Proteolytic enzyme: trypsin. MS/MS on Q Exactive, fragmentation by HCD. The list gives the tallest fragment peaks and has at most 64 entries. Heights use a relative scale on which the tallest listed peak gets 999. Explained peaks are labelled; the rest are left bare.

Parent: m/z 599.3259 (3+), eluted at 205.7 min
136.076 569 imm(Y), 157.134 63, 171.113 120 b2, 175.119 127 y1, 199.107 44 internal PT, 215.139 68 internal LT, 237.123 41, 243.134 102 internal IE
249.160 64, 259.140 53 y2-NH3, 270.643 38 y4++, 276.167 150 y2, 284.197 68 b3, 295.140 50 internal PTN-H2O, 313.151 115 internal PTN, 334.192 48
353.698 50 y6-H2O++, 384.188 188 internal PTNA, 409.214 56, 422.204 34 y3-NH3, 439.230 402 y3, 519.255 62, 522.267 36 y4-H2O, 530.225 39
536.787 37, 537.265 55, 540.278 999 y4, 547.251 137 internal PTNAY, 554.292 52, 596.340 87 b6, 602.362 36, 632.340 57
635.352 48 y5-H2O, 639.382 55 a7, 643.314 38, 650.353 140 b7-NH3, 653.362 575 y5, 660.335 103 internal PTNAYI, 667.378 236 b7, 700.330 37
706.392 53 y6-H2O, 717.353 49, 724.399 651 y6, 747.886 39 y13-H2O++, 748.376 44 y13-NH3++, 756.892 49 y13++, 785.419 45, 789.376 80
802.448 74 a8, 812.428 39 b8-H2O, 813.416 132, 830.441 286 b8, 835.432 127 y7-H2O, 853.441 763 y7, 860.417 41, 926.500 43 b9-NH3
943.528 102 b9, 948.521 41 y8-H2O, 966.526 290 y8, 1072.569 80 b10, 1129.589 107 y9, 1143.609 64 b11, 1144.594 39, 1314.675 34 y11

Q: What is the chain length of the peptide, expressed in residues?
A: It has 16 residues.

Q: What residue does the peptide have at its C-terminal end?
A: Arginine, written R.

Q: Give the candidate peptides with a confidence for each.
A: LGLPTNAYIEALTYTR (very strong)